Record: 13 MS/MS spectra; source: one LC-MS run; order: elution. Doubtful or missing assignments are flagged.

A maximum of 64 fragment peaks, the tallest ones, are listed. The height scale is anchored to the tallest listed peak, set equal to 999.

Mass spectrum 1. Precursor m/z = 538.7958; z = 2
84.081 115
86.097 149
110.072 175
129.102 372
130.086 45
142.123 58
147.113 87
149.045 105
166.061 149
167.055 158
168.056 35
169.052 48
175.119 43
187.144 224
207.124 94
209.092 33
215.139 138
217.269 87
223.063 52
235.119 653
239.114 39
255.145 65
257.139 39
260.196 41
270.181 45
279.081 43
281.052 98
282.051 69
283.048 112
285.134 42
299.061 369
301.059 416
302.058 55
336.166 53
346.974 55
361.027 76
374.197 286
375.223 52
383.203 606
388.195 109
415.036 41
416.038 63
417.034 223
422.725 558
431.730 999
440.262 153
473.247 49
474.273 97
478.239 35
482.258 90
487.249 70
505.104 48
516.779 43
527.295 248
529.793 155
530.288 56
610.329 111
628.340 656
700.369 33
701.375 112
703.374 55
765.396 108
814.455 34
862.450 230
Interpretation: ITPHTSPAPR (secure)
Mods: none
Assigned peaks: {"86.097": "L/I immonium", "110.072": "H immonium", "175.119": "y1", "187.144": "a2", "207.124": "PH-CO internal", "215.139": "b2", "235.119": "PH internal", "239.114": "HT internal", "255.145": "y2-NH3", "336.166": "TPH internal", "374.197": "y7-H2O++", "383.203": "y7++", "422.725": "y8-H2O++", "431.730": "y8++", "440.262": "y4", "473.247": "y9-H2O++", "482.258": "y9++", "527.295": "y5", "529.793": "parent-H2O++", "530.288": "parent-NH3++", "610.329": "y6-H2O", "628.340": "y6", "765.396": "y7", "862.450": "y8"}

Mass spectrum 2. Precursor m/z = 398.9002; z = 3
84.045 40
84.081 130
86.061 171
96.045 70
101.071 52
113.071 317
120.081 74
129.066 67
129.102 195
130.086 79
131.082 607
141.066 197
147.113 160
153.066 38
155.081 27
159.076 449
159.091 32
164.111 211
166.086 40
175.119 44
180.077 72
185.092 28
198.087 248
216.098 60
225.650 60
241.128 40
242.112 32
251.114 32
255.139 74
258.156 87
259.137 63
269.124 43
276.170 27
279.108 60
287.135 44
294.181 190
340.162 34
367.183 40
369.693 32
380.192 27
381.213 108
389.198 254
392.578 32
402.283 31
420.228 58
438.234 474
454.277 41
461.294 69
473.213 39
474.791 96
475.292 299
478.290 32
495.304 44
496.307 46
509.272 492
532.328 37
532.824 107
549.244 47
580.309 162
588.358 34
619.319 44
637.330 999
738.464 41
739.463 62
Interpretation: ARLHEWVKR (probable)
Mods: none
Assigned peaks: {"84.045": "E-H2O immonium", "84.081": "K-NH3 immonium", "159.091": "W immonium", "175.119": "y1", "402.283": "y3", "438.234": "b7-NH3++", "478.290": "b4", "588.358": "y4"}

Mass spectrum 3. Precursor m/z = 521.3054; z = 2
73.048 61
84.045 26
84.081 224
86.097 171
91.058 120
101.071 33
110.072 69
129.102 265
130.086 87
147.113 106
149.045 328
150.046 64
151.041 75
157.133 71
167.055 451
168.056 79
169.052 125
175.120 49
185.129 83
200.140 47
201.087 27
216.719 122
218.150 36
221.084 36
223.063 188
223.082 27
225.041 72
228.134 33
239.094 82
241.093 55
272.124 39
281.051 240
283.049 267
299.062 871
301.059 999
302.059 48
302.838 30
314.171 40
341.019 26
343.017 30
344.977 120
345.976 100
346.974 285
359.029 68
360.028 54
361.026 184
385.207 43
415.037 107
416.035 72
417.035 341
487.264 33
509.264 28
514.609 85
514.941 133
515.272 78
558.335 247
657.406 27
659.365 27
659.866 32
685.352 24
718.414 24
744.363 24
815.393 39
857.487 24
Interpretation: IAEAVPGRTK (probable)
Mods: none
Assigned peaks: {"84.045": "E-H2O immonium", "84.081": "K-NH3 immonium", "86.097": "L/I immonium", "129.102": "y1-H2O", "130.086": "y1-NH3", "147.113": "y1", "157.133": "a2", "185.129": "b2", "314.171": "b3", "385.207": "b4", "558.335": "y5", "657.406": "y6", "857.487": "y8"}

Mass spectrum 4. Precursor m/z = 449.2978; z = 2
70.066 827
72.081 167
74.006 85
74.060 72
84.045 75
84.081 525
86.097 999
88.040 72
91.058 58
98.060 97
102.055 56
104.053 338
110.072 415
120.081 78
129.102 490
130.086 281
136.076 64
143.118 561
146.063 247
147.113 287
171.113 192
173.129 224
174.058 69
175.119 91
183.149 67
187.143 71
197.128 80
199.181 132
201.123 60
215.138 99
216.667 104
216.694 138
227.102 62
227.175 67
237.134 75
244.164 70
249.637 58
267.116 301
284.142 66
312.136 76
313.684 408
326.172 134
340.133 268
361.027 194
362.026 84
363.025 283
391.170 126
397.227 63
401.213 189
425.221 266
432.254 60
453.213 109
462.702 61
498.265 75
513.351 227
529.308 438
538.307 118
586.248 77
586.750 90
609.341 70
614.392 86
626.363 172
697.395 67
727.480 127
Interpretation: GILTPRIK (probable)
Mods: none
Assigned peaks: {"70.066": "P immonium", "74.060": "T immonium", "84.081": "K-NH3 immonium", "86.097": "L/I immonium", "129.102": "y1-H2O", "130.086": "y1-NH3", "143.118": "a2", "147.113": "y1", "171.113": "b2", "513.351": "y4", "727.480": "y6"}

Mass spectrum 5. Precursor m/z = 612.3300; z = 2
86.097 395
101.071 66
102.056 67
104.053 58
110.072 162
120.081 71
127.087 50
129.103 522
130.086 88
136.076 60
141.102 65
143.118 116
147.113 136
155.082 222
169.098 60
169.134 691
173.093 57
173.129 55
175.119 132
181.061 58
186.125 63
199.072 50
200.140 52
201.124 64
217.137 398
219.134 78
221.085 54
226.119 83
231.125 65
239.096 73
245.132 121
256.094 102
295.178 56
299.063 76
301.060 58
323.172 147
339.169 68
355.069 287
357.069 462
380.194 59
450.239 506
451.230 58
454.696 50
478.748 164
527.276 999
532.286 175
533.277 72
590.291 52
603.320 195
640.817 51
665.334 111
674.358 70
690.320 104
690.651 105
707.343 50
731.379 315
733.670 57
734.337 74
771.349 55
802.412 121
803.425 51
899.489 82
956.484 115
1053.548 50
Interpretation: GIPGPAGAAGATGAR (secure)
Mods: none
Assigned peaks: {"86.097": "L/I immonium", "143.118": "a2", "175.119": "y1", "226.119": "GPA internal", "323.172": "PGPA internal", "380.194": "PGPAG internal", "450.239": "y11++", "451.230": "PGPAGA internal", "478.748": "y12++", "527.276": "y13++", "532.286": "y6", "603.320": "y7", "674.358": "y8", "731.379": "y9", "802.412": "y10", "956.484": "y12", "1053.548": "y13"}

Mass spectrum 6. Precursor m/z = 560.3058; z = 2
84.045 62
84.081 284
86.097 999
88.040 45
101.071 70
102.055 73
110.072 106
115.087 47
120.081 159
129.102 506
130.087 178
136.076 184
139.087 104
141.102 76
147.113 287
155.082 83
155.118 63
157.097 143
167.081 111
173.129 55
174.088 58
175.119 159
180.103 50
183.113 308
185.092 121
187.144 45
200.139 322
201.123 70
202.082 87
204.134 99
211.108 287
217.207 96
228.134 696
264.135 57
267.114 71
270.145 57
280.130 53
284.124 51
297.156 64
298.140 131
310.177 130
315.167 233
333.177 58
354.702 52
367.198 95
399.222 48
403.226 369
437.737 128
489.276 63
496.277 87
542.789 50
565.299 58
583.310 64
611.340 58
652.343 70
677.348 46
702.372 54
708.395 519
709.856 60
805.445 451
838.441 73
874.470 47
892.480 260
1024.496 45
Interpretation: LNSPPSTIYK (secure)
Mods: none
Assigned peaks: {"84.081": "K-NH3 immonium", "86.097": "L/I immonium", "129.102": "y1-H2O", "130.087": "y1-NH3", "136.076": "Y immonium", "147.113": "y1", "157.097": "SP-CO internal", "167.081": "SP-H2O internal", "174.088": "NS-CO internal", "185.092": "SP internal", "200.139": "a2", "202.082": "NS internal", "211.108": "b2-NH3", "228.134": "b2", "297.156": "b3-H2O", "298.140": "b3-NH3", "310.177": "y2", "315.167": "b3", "354.702": "y6++", "399.222": "PSTI internal", "403.226": "y7++", "437.737": "y8-H2O++", "496.277": "PPSTI internal", "611.340": "y5", "708.395": "y6", "805.445": "y7", "874.470": "y8-H2O", "892.480": "y8"}

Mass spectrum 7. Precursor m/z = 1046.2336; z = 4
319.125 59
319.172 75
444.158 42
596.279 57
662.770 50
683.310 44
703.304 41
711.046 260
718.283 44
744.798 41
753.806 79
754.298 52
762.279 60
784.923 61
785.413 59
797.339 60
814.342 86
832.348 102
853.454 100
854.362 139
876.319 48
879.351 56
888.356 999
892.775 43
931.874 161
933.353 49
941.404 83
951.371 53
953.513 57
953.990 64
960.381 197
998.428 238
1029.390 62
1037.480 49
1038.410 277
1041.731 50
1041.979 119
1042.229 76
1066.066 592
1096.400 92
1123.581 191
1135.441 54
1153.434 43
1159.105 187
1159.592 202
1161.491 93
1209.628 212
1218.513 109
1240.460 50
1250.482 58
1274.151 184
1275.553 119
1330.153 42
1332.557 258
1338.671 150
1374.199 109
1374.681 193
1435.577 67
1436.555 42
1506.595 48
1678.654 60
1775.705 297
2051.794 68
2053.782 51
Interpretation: EMQDKAESESDGQAEETADPQSLHSGRSPAPVQTATTAPK (probable)
Mods: none
Assigned peaks: {"703.304": "b6", "711.046": "y21+++", "718.283": "b13++", "744.798": "b14-H2O++", "753.806": "b14++", "784.923": "y16++", "814.342": "b7-H2O", "832.348": "b7", "853.454": "y17++", "892.775": "y26+++", "933.353": "b17++", "953.513": "y19++", "960.381": "b18-NH3++", "1041.731": "parent-H2O++++", "1041.979": "parent-NH3++++", "1042.229": "parent-NH3++++ M+1", "1066.066": "y21++", "1123.581": "y22++", "1135.441": "b10", "1159.105": "y23++", "1209.628": "y24++", "1250.482": "b11", "1274.151": "y25++", "1330.153": "y26-NH3++", "1338.671": "y26++", "1374.199": "y27++", "1435.577": "b13", "1506.595": "b14", "2051.794": "b19"}

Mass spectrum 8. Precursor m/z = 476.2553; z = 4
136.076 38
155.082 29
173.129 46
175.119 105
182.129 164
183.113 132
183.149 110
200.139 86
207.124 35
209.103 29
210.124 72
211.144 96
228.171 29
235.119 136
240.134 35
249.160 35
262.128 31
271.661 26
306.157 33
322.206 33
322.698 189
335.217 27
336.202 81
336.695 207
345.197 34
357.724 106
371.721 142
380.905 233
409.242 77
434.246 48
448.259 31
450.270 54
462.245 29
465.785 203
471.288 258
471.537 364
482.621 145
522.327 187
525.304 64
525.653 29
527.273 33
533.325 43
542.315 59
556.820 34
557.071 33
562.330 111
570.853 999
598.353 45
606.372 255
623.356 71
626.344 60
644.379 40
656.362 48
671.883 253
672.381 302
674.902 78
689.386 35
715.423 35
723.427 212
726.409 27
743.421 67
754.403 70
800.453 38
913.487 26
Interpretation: IYSLSSQPIDHEGIKSK (uncertain)
Assigned peaks: {"136.076": "Y immonium", "249.160": "a2", "626.344": "y11++", "913.487": "y8"}

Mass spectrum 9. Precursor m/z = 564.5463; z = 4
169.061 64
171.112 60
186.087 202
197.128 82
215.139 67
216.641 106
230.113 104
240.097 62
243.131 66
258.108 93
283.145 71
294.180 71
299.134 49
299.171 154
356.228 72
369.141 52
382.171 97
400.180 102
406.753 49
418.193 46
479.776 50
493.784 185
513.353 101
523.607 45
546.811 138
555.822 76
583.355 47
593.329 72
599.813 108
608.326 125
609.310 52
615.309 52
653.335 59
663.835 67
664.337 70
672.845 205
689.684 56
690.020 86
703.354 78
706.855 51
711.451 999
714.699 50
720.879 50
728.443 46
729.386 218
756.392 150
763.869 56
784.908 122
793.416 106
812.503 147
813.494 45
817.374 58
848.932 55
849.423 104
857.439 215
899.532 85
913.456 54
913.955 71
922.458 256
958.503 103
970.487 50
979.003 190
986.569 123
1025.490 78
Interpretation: IGQLEEQLEQEAKERAAANK (probable)
Mods: none
Assigned peaks: {"171.112": "b2", "299.171": "b3", "479.776": "y9++", "599.813": "y11-NH3++", "608.326": "y11++", "615.309": "y16+++", "663.835": "y12-H2O++", "664.337": "y12-NH3++", "672.845": "y12++", "714.699": "y19+++", "720.879": "y13-NH3++", "729.386": "y13++", "784.908": "y14-NH3++", "793.416": "y14++", "848.932": "y15-H2O++", "849.423": "y15-NH3++", "913.456": "y16-H2O++", "913.955": "y16-NH3++", "922.458": "y16++", "970.487": "y17-NH3++", "979.003": "y17++"}

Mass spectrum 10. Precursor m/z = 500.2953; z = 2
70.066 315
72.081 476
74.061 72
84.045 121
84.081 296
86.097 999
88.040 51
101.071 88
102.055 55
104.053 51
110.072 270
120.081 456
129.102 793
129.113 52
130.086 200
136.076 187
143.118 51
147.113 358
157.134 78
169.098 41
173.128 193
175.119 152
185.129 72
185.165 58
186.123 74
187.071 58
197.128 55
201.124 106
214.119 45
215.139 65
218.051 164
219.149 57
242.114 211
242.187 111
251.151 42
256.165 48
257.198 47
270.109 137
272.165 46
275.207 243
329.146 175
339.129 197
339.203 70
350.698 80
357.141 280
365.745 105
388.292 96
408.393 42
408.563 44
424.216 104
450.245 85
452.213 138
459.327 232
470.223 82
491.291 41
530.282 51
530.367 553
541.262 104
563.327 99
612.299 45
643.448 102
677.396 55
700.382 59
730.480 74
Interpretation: DGPVATALKK (probable) / DGPVTAALKK (outside chance)
Mods: none
Assigned peaks (first sequence): {"70.066": "P immonium", "72.081": "V immonium", "74.061": "T immonium", "84.081": "K-NH3 immonium", "86.097": "L/I immonium", "88.040": "a1", "129.102": "y1-H2O", "130.086": "y1-NH3", "147.113": "y1", "242.114": "a3", "257.198": "y2-H2O", "270.109": "b3", "275.207": "y2", "365.745": "y7++", "388.292": "y3", "459.327": "y4", "491.291": "parent-H2O++", "541.262": "b6", "612.299": "b7", "730.480": "y7"}

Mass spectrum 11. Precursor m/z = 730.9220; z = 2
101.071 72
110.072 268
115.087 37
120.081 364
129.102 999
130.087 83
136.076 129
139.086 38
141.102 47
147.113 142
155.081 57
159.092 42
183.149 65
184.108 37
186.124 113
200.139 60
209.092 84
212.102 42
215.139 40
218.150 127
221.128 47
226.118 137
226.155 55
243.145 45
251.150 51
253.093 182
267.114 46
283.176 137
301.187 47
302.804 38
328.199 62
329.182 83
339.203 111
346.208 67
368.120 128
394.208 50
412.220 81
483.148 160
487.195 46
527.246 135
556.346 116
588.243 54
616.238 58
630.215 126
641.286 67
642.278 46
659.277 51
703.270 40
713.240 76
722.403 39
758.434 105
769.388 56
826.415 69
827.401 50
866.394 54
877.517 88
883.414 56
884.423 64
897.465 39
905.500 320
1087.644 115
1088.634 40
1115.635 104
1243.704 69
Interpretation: ARGVNFLFPIQAK (probable)
Mods: none
Assigned peaks: {"101.071": "Q immonium", "120.081": "F immonium", "129.102": "y1-H2O", "130.087": "y1-NH3", "147.113": "y1", "200.139": "y2-H2O", "218.150": "y2", "328.199": "y3-H2O", "329.182": "y3-NH3", "339.203": "PIQ internal", "346.208": "y3", "556.346": "y5", "722.403": "parent-NH3++", "758.434": "b7", "905.500": "b8", "1087.644": "a10", "1115.635": "b10", "1243.704": "b11"}

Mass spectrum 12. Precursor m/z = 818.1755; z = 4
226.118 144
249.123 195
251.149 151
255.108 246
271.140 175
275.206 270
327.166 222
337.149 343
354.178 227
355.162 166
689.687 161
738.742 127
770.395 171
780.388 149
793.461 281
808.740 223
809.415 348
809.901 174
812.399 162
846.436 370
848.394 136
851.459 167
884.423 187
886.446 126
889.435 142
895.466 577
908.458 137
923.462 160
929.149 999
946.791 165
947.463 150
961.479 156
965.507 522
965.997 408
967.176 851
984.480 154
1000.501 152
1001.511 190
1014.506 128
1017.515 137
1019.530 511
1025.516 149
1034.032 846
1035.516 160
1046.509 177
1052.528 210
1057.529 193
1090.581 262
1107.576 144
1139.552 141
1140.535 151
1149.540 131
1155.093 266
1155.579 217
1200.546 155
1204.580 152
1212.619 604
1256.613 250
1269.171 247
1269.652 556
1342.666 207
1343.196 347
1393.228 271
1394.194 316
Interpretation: VNGTITFIDEIHNDDGVWLRLNEETIKK (secure)
Mods: none
Assigned peaks: {"249.123": "TF internal", "251.149": "IH internal", "271.140": "b3", "275.206": "y2", "354.178": "b4-H2O", "355.162": "b4-NH3", "689.687": "y17+++", "770.395": "y19+++", "793.461": "y13++", "808.740": "y20+++", "846.436": "y21+++", "895.466": "y22+++", "929.149": "y23+++", "961.479": "b25+++", "965.507": "y16++", "1000.501": "y25+++", "1019.530": "y26+++", "1025.516": "y17-NH3++", "1034.032": "y17++", "1057.529": "y27+++", "1090.581": "y18++", "1139.552": "b20-H2O++", "1155.093": "y19++", "1212.619": "y20++", "1269.171": "y21++", "1342.666": "y22++", "1393.228": "y23++"}

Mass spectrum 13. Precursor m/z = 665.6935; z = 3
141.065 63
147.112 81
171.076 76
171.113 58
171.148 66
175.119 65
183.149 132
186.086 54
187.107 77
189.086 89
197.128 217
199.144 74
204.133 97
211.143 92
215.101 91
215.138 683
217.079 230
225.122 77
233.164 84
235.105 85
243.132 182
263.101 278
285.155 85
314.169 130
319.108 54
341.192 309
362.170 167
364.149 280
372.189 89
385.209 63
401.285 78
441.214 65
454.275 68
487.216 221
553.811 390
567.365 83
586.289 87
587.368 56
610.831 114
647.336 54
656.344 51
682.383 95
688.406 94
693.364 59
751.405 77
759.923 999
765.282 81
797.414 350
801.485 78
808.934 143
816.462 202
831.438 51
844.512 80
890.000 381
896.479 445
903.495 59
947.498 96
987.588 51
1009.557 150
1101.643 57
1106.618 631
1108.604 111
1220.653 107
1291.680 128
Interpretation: TDFIPYRDSVLTWLLR (secure)
Mods: none
Assigned peaks: {"175.119": "y1", "189.086": "a2", "217.079": "b2", "364.149": "b3", "401.285": "y3", "587.368": "y4", "688.406": "y5", "751.405": "y12-NH3++", "759.923": "y12++", "801.485": "y6", "816.462": "y13++", "890.000": "y14++", "947.498": "y15++", "987.588": "y8"}
Further peaks fit a co-eluting peptide: ELFDVVANPLVDDLIHGK [z=3] - y1 147.112, y2 204.133, b2 243.132, y3 341.192, y4 454.275, y6 682.383, y7 797.414, y8 896.479, y9 1009.557, y10 1106.618, y11 1220.653

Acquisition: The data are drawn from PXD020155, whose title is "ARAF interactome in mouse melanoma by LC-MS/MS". Sampled organism(s): Mus musculus. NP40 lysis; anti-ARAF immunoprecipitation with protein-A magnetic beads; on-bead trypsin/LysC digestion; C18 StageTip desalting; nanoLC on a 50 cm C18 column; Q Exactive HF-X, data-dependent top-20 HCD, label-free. The sample: strain: NRAS-mutated mouse melanoma cells; material: cultured melanoma cells; medium: HAM F-12 with 10% fetal bovine serum; extract: anti-ARAF immunoprecipitation, on-bead tryptic digest. Protease for the digest: trypsin. Fragment spectra were generated by HCD and measured on Q Exactive HF-X.